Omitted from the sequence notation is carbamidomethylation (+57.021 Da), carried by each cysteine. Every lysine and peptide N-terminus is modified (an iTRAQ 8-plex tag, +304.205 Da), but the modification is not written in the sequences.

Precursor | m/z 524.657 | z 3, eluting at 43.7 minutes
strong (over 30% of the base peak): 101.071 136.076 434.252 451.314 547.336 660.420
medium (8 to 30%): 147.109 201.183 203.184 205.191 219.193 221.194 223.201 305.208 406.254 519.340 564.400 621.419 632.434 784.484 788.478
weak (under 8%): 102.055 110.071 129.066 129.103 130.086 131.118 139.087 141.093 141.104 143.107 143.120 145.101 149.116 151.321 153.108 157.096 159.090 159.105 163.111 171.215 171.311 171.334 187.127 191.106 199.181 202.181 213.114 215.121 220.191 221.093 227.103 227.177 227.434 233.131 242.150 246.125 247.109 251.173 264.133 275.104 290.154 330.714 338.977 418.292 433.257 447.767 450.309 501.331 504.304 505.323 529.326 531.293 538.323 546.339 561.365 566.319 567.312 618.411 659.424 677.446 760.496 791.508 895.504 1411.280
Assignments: 451.314: y1; 564.400: y2; 621.419: y3; 784.484: y4; 434.252: b1; 547.336: b2; 660.420: b3; 788.478: b4; 895.504: y5-NH3; 529.326: b2-H2O; 406.254: a1; 519.340: a2; 242.150: int(LQ); 101.071: imm(Q); 102.055: imm(E); 136.076: imm(Y)
Putative IDs:
1) ELLQYGLK (0.99)
Elemental formula: C59[13C]14H122N16[15N]2O19
Explained intensity: 62%
Bonds covered: 7 of 7
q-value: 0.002
Order not fixed by the main ion series: none

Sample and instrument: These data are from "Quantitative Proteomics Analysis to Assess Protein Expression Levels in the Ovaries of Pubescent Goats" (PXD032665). The biological material was derived from Capra hircus. Sample details: strain: Anhui white goat; material: ovary; itraq mix: prepubertal and pubertal ovaries. For digestion, trypsin was used. The spectra were recorded on Q Exactive HF.